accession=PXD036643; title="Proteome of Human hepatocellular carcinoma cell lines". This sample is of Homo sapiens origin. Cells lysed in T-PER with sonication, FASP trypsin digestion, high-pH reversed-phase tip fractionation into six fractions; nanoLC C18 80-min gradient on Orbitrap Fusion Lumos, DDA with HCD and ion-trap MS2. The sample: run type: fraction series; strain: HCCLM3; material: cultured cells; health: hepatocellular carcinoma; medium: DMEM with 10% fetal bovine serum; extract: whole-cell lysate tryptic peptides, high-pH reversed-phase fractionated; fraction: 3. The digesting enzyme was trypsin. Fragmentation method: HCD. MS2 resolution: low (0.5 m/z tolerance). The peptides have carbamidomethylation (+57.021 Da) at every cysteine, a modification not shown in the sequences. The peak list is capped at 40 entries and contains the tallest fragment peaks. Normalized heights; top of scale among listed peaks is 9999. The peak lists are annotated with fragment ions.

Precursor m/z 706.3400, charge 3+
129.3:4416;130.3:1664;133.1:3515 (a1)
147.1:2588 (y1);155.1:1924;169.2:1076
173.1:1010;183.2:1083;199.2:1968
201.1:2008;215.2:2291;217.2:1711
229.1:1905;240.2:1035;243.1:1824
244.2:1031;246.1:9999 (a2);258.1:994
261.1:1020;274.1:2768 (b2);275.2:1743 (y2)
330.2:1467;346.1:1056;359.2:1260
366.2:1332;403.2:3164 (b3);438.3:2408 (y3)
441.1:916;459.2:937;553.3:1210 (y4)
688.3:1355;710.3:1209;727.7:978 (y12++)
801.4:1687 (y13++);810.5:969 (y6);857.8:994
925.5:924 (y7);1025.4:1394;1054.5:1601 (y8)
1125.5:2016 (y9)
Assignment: CLELFSELAEDKEN(deam)YKK [98%]
Elemental formula: C93H145N21O33S | Precursor error: -2.5 ppm | Intensity explained: 48% | Backbone bonds with an ion: 12 of 16 | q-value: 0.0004